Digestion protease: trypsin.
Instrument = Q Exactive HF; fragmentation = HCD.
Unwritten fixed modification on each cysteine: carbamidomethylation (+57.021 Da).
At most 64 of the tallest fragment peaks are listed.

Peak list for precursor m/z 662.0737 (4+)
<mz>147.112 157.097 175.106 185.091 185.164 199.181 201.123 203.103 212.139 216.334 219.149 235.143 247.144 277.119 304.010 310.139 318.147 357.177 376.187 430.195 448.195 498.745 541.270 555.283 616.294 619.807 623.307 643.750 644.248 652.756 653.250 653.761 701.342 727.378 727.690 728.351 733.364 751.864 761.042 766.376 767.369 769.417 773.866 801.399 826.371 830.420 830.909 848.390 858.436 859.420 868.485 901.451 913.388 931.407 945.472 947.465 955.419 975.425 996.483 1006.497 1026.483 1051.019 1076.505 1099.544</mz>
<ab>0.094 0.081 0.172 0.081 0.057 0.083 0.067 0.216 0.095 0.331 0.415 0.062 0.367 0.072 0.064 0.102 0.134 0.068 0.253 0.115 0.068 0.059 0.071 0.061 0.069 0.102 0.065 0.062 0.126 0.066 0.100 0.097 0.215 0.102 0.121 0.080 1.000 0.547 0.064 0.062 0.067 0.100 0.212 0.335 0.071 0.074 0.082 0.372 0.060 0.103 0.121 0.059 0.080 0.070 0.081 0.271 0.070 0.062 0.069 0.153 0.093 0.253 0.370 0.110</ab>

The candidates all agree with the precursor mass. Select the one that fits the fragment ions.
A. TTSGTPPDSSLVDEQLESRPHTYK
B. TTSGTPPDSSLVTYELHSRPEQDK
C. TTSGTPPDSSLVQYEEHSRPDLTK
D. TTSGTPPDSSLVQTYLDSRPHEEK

Choice B, TTSGTPPDSSLVTYELHSRPEQDK.

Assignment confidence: near certain
Explained peaks: 147.112 (y1), 616.294 (y5), 859.420 (y7), 996.483 (y8), 498.745 (y8^2), 555.283 (y9^2), 619.807 (y10^2), 701.342 (y11^2), 751.864 (y12^2), 801.399 (y13^2), 901.451 (y15^2), 1051.019 (y18^2), 1099.544 (y19^2), 733.364 (y19^3), 203.103 (b2), 448.195 (b5), 931.407 (b10), 185.091 (b2-H2O), 430.195 (b5-H2O), 826.371 (b9-H2O), 913.388 (b10-H2O), 1026.483 (b11-H2O), 1006.497 (b19-H2O^2), 175.106 (a2), 201.123 (SL internal), 310.139 (PPD internal)